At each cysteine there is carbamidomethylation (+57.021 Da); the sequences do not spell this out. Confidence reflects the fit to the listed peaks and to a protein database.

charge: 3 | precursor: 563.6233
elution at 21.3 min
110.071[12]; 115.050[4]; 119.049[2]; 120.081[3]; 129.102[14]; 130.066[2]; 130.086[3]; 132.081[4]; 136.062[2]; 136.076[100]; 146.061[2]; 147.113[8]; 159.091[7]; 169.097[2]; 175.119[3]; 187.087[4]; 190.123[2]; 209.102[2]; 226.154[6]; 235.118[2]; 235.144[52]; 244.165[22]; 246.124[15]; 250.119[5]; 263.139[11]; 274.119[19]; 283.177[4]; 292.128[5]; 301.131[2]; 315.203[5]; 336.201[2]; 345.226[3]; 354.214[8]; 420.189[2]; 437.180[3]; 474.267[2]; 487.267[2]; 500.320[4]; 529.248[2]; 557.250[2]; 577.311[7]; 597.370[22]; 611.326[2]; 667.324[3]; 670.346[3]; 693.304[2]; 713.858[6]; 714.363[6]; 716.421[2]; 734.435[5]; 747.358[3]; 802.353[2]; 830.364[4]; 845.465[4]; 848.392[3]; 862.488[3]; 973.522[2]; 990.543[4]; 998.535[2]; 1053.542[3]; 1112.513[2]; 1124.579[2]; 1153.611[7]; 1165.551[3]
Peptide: YVSWYQQHPGKAPK
Assignment confidence: 99%
Other candidates: none close
Elemental formula: C80H113N21O20 | Calculated monoisotopic mass: 1687.8471 Da | Precursor mass error: +0.6 ppm | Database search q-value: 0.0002 | Order not shown by the fragments: Y1-V2, G10-K11
Interpreted peaks: 136.076: imm. Y; 235.144: a2; 244.165: y2; 597.370: y6; 274.119: int. SW; 246.124: int. SW-CO; 129.102: y1-H2O; 110.071: imm. H; 263.139: b2; 147.113: y1; 354.214: int. PGKA; 159.091: imm. W; 577.311: y10^2+; 1153.611: y10; 714.363: y12^2+ isotope; 713.858: y12^2+; 226.154: y2-H2O; 734.435: y7; 292.128: int. YQ; 315.203: y3; 500.320: y5; 990.543: y9; 283.177: int. PGK; 845.465: y8-NH3; 862.488: y8; 130.086: y1-NH3; 437.180: int. SWY; 670.346: y11^2+; 487.267: y9-NH3^2+; 973.522: y9-NH3; 169.097: int. AP; 420.189: int. YQQ; 557.250: int. YQQH; 235.118: int. HP

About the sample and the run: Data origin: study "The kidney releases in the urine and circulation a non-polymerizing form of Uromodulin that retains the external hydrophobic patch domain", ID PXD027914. This sample is of Homo sapiens origin. Recorded for this sample: material: urine; method: Orbitrap Exploris 480, FAIMS 3 compensation voltages, 180 min gradient. Protease: trypsin. Peptides were fragmented with HCD.